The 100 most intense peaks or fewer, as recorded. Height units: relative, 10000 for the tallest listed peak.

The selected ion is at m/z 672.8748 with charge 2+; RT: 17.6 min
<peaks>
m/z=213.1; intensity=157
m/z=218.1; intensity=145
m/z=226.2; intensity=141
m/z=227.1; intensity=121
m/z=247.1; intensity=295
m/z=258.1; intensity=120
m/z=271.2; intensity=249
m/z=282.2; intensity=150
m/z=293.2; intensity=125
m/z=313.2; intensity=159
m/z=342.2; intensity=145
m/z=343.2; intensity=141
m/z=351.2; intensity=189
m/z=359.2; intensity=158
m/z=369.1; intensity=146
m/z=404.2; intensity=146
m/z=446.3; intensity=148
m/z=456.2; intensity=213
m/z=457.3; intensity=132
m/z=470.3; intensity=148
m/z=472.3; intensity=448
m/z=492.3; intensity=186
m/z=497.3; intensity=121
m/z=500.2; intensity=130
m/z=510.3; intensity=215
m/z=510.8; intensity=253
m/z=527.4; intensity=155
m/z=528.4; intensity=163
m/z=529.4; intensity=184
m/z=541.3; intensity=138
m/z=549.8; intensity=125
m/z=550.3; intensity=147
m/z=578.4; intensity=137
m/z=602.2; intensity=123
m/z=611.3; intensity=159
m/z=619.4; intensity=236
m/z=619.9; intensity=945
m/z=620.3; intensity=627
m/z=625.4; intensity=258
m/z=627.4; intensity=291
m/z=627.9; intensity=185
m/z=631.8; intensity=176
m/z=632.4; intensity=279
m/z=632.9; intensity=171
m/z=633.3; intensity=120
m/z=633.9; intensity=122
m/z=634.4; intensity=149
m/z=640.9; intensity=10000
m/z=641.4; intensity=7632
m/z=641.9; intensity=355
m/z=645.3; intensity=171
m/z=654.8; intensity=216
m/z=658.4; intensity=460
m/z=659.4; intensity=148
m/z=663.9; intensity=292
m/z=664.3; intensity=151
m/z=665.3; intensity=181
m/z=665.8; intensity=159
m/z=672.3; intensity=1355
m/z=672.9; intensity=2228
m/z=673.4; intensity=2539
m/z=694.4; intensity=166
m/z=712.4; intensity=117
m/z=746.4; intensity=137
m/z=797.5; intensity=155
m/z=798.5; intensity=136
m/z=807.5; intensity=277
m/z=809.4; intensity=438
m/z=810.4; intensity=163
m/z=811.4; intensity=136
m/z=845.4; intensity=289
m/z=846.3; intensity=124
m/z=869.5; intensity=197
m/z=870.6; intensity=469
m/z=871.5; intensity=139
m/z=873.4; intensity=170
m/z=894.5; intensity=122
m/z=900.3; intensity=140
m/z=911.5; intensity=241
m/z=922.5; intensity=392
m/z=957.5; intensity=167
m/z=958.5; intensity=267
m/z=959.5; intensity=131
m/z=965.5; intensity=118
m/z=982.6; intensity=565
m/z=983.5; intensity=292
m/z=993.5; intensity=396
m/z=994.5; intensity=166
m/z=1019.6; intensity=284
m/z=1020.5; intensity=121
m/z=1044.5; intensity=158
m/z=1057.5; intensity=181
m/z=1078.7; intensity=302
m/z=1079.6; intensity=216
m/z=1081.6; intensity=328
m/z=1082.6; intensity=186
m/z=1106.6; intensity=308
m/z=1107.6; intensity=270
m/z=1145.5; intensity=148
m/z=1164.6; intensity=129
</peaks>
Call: VM[+15.9949]VANRGEIAIR
Assignment confidence: fairly confident
Alternative assignments: AGENRLAVM[+15.9949]VLR, doubtful
More than one sequence is compatible with the scan.
Molecular formula: C56H101N19O17S; Mass error: +0.5 ppm; Bonds covered: 3 of 11
Assigned peaks (best match): 641.4 [y6-NH3] | 982.6 [y9-NH3] | 658.4 [y6] | 472.3 [y4] | 1081.6 [y10-NH3] | 247.1 [b2] | 983.5 [y9-NH3 M+1] | 663.9 [precursor-H2O^2] | 845.4 [a8] | 958.5 [a9] | 271.2 [y2-NH3] | 911.5 [y8-NH3] | 1082.6 [y10-NH3 M+1] | 659.4 [y6 M+1]

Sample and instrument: The sample comes from Homo sapiens. Sample conditions: strain: HEK293A; material: cells; genotype: co-transfected NTD-RRP1B and CTD-PP1g split TurboID; treatment: biotin labeling; time: 4 h biotin labeling; extract: streptavidin affinity purification, on-bead digestion. Digestion was done with trypsin. These are HCD spectra acquired on LTQ Orbitrap. The fragment scans are low resolution (about ±0.5 m/z).